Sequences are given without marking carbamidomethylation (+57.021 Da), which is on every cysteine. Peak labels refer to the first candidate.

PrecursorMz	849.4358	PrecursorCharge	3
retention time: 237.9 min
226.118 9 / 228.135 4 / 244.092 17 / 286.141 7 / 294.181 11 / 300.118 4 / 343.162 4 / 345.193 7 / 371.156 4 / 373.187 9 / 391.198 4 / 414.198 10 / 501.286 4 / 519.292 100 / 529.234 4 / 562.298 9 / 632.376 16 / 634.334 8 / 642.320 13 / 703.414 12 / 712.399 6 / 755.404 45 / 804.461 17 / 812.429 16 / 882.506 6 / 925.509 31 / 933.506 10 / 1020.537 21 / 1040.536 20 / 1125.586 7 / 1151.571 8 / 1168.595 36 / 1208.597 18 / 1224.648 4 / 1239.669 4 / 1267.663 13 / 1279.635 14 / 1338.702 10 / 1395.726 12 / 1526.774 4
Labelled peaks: 226.118 int PGA | 228.135 int QV | 244.092 int DQ | 286.141 int GLD | 294.181 y2 | 343.162 int DQV | 373.187 int PGAF | 414.198 int GLDQ | 519.292 y5 | 529.234 b4 | 632.376 y6 | 634.334 b11 2+ | 642.320 b5 | 703.414 y7 | 755.404 b6 | 804.461 y8 | 812.429 b7 | 925.509 b8 | 933.506 y9 | 1020.537 y10 | 1040.536 b9 | 1151.571 y11 | 1168.595 b10 | 1208.597 y12 | 1239.669 a11 | 1267.663 b11 | 1279.635 y13 | 1338.702 b12 | 1395.726 b13 | 1526.774 b14
Interpretation: [Carbamyl]-DVDRIIGLDQVAGMSETALPGAFK
Est. probability: 99%
Alternative assignments: none found
PTMs: carbamylation on the N-terminus
Calculated monoisotopic mass: 2545.2846 Da
Precursor mass error: +0.4 ppm
Matched intensity: 90%
Bonds covered: 17 of 23
Taxon: Homo sapiens
Observed mass: 2545.286 Da

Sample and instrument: This one is from Homo sapiens. Experimental condition: material: high-grade serous ovarian tumour tissue; clinical group: high-grade serous ovarian cancer. Enzyme: trypsin. Which fragmentation method? HCD.